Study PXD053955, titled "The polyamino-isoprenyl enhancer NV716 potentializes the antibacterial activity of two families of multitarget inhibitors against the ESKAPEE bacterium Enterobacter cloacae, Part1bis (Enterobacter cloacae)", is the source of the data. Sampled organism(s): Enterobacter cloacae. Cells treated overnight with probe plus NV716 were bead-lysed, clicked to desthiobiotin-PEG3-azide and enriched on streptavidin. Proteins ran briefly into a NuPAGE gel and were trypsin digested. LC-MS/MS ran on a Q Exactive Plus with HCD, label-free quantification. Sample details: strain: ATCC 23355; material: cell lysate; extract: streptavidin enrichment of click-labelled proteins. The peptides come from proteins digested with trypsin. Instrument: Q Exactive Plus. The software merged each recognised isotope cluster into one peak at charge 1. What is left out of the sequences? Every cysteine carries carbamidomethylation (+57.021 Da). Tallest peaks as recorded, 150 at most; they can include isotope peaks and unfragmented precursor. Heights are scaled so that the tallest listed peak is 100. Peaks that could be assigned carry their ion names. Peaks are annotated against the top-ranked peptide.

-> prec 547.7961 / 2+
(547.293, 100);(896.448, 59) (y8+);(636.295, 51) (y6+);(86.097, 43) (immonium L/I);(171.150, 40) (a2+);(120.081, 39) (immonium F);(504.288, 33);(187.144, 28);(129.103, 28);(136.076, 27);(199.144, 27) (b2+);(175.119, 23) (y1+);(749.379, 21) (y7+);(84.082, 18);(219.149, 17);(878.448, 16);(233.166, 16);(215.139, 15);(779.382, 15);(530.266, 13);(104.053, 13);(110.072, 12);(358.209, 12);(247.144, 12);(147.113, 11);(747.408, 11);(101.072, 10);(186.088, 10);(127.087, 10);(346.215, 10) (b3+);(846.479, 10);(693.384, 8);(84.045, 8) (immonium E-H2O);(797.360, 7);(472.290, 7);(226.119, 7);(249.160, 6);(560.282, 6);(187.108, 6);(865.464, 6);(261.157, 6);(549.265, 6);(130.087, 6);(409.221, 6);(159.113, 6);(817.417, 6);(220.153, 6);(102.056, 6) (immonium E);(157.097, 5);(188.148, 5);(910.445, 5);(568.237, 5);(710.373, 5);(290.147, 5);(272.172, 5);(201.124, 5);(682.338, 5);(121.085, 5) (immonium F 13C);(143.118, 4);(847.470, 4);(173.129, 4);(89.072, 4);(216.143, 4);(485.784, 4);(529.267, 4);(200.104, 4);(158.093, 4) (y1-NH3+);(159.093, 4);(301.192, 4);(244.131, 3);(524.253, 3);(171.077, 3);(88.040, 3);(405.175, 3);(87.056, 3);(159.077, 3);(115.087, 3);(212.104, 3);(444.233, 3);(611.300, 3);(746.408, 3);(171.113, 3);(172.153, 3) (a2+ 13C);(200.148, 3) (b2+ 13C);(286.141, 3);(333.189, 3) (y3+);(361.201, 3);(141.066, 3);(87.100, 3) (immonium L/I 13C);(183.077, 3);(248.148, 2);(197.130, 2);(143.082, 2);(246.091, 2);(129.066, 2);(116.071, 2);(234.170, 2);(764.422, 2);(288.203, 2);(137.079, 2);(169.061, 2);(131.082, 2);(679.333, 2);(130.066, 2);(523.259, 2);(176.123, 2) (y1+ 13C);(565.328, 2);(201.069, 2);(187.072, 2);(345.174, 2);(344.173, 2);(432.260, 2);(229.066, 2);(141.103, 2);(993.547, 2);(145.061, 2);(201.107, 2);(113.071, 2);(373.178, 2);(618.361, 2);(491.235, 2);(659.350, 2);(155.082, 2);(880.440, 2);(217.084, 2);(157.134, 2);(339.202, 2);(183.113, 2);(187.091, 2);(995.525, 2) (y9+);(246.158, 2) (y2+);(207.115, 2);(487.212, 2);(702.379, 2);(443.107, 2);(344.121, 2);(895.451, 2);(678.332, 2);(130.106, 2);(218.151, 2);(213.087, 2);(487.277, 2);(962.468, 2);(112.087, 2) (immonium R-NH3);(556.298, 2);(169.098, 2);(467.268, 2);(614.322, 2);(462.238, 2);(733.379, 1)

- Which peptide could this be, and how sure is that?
  VVFISSESAR
ID confidence: 0.99
Next best: none

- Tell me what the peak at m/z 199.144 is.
  The signal at m/z 199.144 corresponds to b2+, namely the first 2 residues (VV), charge 1+.

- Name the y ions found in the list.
  y1, y2, y3, y6, y7, y8 and y9.

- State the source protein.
  SDR family NAD(P)-dependent oxidoreductase (HWQ14_06340, A0A7H8UBS7), residues 136 to 145.

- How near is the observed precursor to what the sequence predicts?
  From the calculated m/z, 547.7957, an error of +0.8 ppm follows.